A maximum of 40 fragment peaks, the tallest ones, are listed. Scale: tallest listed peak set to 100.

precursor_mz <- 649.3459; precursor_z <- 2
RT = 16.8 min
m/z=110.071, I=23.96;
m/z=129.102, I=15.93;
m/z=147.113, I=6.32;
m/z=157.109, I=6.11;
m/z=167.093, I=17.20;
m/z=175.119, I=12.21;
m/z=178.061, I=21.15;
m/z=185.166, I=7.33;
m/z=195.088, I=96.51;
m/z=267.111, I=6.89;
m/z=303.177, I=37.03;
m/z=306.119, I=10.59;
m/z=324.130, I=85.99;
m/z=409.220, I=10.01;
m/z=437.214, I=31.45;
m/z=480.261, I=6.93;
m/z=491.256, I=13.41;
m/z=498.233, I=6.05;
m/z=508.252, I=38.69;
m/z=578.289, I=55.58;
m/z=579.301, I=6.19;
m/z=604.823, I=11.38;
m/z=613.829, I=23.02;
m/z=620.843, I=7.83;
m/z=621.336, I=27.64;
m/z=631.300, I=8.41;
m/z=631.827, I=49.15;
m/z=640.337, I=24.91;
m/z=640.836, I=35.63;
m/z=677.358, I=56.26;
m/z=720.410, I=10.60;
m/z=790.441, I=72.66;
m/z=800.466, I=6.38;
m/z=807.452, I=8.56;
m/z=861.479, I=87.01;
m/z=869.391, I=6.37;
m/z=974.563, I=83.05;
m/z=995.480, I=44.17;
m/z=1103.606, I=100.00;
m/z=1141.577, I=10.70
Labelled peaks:
* 175.119 = y1 +R
* 491.256 = y5
* 578.289 = y6 +S
* 677.358 = y7 +V
* 790.441 = y8 +L
* 861.479 = y9 +A
* 974.563 = y10 +L
* 1103.606 = y11 +E
* 195.088 = b2 +GH
* 324.130 = b3 +E
* 437.214 = b4 +L
* 508.252 = b5 +A
* 621.336 = b6 +L
* 720.410 = b7 +V
* 157.109 = y1-H2O
* 306.119 = b3-H2O
* 167.093 = a2
* 409.220 = a4
* 640.337 = parent-H2O²⁺
* 640.836 = parent-NH3²⁺
* 267.111 = int. HE
* 110.071 = immonium H
Putative peptide: GHELALVSGTGTR
Est. probability: 0.99
Elemental formula: C54H92N18O19; Calculated monoisotopic mass: 1296.6786 Da; Explained intensity: 76%; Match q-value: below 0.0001; Protein: Alpha-galactosidase (Amuc_0855, B2UQF3); Species: Akkermansia muciniphila; Residues whose order the peaks leave open: G1-H2, G9-T12

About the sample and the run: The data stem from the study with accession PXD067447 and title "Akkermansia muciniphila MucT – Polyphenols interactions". The sample was obtained from Akkermansia muciniphila ATCC BAA-835. Conditions of this sample: strain: MucT (ATCC BAA-835); material: cells; medium: basal medium; treatment: vehicle control; time: 12 h. The protein sample was treated with trypsin for digestion. Note that the data were acquired on Orbitrap Exploris 480 with HCD fragmentation.